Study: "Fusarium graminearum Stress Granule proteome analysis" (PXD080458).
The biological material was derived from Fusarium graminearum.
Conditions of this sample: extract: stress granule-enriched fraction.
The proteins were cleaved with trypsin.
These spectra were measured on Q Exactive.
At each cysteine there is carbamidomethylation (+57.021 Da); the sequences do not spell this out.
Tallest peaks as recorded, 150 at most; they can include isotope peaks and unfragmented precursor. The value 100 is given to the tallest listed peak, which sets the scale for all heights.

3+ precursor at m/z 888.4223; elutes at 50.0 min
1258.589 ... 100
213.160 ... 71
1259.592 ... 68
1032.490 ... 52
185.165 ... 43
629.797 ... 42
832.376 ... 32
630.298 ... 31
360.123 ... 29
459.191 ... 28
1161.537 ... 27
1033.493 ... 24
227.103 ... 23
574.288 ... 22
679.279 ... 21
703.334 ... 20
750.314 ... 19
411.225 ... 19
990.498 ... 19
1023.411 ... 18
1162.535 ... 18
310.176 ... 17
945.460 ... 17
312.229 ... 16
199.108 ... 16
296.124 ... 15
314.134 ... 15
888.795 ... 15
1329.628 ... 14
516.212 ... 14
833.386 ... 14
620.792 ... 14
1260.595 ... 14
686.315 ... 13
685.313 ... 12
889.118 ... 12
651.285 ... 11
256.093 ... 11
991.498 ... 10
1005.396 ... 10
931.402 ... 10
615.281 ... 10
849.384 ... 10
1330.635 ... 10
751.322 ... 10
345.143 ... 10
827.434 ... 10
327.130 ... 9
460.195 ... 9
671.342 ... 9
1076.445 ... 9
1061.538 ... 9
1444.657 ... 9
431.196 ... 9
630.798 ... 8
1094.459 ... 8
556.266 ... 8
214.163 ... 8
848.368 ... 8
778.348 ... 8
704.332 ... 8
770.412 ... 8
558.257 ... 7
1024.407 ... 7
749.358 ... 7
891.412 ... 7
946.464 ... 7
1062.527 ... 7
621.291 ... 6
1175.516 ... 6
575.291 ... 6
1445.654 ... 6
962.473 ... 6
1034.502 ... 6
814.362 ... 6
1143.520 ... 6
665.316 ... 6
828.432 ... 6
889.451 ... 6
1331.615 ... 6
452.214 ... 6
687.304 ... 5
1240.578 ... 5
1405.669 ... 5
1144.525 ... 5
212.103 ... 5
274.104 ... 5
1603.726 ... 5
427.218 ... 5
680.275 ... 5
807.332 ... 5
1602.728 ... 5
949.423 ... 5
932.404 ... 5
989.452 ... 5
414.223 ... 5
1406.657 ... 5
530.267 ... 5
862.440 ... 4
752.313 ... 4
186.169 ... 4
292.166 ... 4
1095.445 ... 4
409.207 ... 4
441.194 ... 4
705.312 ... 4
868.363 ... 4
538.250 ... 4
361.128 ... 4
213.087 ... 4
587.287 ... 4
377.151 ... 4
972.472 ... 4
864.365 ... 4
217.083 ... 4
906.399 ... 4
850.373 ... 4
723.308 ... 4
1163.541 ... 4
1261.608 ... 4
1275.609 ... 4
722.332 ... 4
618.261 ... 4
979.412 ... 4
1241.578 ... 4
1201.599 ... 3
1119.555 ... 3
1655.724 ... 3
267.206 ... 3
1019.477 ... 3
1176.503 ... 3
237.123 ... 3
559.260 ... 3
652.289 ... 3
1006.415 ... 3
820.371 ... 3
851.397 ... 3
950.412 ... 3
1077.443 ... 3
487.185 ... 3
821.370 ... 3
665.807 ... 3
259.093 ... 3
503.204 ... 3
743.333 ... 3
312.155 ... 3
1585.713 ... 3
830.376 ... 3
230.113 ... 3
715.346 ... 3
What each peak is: y2 +YK = 310.176; y3 +T = 411.225; y4 +Y = 574.288; y5 +E = 703.334; y6 +E = 832.376; y7 +L = 945.460; y8 +S = 1032.490; y9 +E = 1161.537; y10 +P = 1258.589; y10 2+ = 629.797; y11 +A = 1329.628; y11 2+ = 665.316; y12 +D = 1444.657; y14 +GT = 1602.728; b2 +VI = 213.160; b3 +V = 312.229; b6 +PDM(+15.99) = 671.342; b7 +V = 770.412; b8 +G = 827.434; b9 +Y = 990.498; b10 +A = 1061.538; b14 = 1405.669; y2-H2O = 292.166; y5-H2O = 685.313; y6-H2O = 814.362; y9-H2O = 1143.520; y10-H2O = 1240.578; y10-H2O 2+ = 620.792; y14-NH3 = 1585.713; b12-H2O = 1201.599; a2 = 185.165; internal PE-CO = 199.108; internal AGT-H2O = 212.103; internal PD = 213.087; internal TD = 217.083; internal PE = 227.103; internal AGT = 230.113; internal GTD-H2O = 256.093; internal EE = 259.093; internal GTD = 274.104; internal PES-H2O = 296.124; internal VPD = 312.155; internal PES = 314.134; internal AGTD = 345.143; internal PDM(+15.99) = 360.123; internal PESL = 427.218; internal VPDM(+15.99) = 459.191; internal PDM(+15.99)VG = 516.212; internal PESLE = 556.266; internal PDM(+15.99)VGY = 679.279; a2 13C = 186.169; b2 13C = 214.163; internal PDM(+15.99) 13C = 361.128; internal VPDM(+15.99) 13C = 460.195; y4 13C = 575.291; y10-H2O 2+ 13C = 621.291; y10 2+ 13C = 630.298; y10 2+ 13C2 = 630.798; y5 13C = 704.332; b8 13C = 828.432; y6 13C = 833.386; y7 13C = 946.464; b9 13C = 991.498; y8 13C = 1033.493; y8 13C2 = 1034.502; y9-H2O 13C = 1144.525; y9 13C = 1162.535; y9 13C2 = 1163.541; y10-H2O 13C = 1241.578; y10 13C = 1259.592; y10 13C2 = 1260.595; y10 13C3 = 1261.608; y11 13C = 1330.635; y12 13C = 1445.654; y14 13C = 1603.726
Top hit: VIVPDM(+15.99)VGYAGTDAPESLEEYTYK 99%
PTMs: oxidation on M6
Molecular formula: C119H179N25O42S
Error: +3.4 ppm
Intensity explained: 72%
Cleavages seen: 18 of 23
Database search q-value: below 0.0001
From protein: AB hydrolase-1 domain-containing protein (FUG_LOCUS103955, A0A2H3FI18)
Protein positions: 67-90
Stretches of unproven order: V1-I2, P4-M6, G11-T12, Y23-K24